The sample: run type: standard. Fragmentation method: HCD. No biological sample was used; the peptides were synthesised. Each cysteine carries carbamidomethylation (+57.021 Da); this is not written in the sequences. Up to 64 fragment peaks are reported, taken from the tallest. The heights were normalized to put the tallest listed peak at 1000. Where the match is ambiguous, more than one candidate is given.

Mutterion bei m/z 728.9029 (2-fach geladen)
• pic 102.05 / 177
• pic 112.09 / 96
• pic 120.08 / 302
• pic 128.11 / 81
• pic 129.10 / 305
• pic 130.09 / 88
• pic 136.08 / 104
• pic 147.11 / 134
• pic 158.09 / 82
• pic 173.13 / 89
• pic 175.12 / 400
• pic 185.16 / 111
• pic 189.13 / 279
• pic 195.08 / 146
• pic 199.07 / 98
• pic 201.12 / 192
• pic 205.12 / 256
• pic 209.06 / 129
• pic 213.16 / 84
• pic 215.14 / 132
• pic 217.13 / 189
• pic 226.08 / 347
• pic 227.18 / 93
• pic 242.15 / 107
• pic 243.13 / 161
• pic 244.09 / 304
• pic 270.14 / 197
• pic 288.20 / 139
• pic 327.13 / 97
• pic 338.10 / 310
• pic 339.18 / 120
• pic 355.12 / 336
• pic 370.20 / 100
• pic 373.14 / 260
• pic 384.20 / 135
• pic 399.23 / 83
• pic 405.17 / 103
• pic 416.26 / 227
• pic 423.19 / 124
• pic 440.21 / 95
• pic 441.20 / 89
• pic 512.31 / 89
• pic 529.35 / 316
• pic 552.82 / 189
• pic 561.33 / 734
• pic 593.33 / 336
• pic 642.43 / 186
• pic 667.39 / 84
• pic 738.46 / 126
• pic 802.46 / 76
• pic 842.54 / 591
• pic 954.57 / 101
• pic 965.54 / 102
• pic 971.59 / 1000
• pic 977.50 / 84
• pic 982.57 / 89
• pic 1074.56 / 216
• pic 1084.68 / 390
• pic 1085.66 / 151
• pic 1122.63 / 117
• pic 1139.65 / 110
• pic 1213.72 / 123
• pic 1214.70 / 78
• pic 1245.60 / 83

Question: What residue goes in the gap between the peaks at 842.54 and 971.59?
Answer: That is a gap of 129.05, so it matches glutamate (E) (residue mass 129.04).

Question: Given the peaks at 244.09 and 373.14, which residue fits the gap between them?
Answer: That is a gap of 129.05, so it matches glutamate (E) (residue mass 129.04).

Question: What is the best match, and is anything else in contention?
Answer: ENEIELSLLQLR
ID confidence: secure

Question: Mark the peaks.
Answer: 175.12 = y1, 288.20 = y2, 416.26 = y3, 529.35 = y4, 642.43 = y5, 842.54 = y7, 971.59 = y8, 1084.68 = y9, 1213.72 = y10, 244.09 = b2, 373.14 = b3, 158.09 = y1-NH3, 399.23 = y3-NH3, 512.31 = y4-NH3, 226.08 = b2-H2O, 355.12 = b3-H2O, 102.05 = a1, 173.13 = int(LS-CO), 201.12 = int(LS), 215.14 = int(EI-CO), 227.18 = int(LL), 242.15 = int(LQ), 243.13 = int(EI), 112.09 = imm. R-NH3

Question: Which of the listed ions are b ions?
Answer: b2 and b3.

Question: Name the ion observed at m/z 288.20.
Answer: m/z 288.20: y2, the last 2 residues (LR), charge 1+.

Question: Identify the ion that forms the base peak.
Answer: The ion y8 accounts for m/z 971.59: the last 8 residues (ELSLLQLR), charge 1+.

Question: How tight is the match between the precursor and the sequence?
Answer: Calculated m/z: 728.9039; error: -1.4 ppm.